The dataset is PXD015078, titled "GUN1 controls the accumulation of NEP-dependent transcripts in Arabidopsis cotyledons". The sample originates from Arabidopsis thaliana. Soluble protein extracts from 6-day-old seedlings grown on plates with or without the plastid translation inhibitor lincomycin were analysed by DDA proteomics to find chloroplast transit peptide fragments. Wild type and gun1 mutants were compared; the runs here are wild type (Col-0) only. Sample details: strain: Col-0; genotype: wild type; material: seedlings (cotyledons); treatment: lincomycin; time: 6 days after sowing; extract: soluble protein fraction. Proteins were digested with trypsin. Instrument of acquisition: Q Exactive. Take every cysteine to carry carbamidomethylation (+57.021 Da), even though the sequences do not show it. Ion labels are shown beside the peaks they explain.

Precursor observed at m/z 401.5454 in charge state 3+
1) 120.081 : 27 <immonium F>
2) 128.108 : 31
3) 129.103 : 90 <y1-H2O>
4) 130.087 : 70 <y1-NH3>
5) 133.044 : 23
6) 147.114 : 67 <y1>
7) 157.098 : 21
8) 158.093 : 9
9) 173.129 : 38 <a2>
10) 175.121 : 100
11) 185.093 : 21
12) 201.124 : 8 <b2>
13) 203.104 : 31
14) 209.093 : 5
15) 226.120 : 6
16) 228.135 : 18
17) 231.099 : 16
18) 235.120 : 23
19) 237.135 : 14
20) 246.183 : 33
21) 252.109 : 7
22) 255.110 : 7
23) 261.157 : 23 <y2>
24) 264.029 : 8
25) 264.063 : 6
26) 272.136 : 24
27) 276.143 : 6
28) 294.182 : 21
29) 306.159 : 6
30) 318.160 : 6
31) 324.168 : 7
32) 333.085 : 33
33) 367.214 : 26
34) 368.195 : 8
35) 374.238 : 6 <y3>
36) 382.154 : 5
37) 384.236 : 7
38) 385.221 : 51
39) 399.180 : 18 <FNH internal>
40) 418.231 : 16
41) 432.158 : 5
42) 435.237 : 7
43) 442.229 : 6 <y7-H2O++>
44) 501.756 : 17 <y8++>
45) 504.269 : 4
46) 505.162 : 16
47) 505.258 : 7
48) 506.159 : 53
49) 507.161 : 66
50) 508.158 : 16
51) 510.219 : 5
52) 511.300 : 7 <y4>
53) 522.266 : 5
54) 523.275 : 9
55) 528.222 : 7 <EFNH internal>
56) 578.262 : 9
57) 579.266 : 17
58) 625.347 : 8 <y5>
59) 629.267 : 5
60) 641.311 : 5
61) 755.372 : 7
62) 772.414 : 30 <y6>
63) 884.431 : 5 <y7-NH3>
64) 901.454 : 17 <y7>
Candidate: VTTEFNHINK
P(correct): 0.99
Theoretical neutral mass: 1201.6091 Da | Error: +4.3 ppm | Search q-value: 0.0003 | Observed mass: 1201.614 Da | Residues whose order the peaks leave open: V1-T2